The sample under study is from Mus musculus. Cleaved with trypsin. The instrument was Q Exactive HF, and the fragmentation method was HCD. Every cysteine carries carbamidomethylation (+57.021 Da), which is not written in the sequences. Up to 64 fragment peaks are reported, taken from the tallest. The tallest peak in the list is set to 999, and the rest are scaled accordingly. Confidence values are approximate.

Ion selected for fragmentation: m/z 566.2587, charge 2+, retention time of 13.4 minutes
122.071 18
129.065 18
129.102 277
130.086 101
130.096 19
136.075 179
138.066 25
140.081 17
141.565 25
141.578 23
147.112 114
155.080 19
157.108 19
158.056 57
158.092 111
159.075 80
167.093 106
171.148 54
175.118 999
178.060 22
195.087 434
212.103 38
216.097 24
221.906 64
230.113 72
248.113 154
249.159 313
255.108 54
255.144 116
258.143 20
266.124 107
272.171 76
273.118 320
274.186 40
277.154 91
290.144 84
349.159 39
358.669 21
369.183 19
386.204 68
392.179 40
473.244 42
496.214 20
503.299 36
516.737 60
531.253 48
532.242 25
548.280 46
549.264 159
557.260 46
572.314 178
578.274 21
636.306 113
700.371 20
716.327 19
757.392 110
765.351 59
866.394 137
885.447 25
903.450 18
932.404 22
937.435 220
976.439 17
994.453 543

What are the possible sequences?
  HGATEYSNPR: confident, 99%

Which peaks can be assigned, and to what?
  129.065 int GA
  136.075 imm(Y)
  157.108 y1-H2O+
  158.092 y1-NH3+
  167.093 a2+
  175.118 y1+
  195.087 b2+
  212.103 int NP
  230.113 int GAT
  248.113 b3-H2O+
  255.144 y2-NH3+
  266.124 b3+
  272.171 y2+
  349.159 b4-H2O+
  369.183 y3-NH3+
  473.244 y4+
  496.214 b5+
  557.260 parent-H2O++
  636.306 y5+
  765.351 y6+
  866.394 y7+
  937.435 y8+
  976.439 y9-H2O+
  994.453 y9+

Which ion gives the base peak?
It is y1+ at m/z 175.118: the last residue (R), charge 1+.

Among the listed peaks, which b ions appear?
b2, b3 and b5.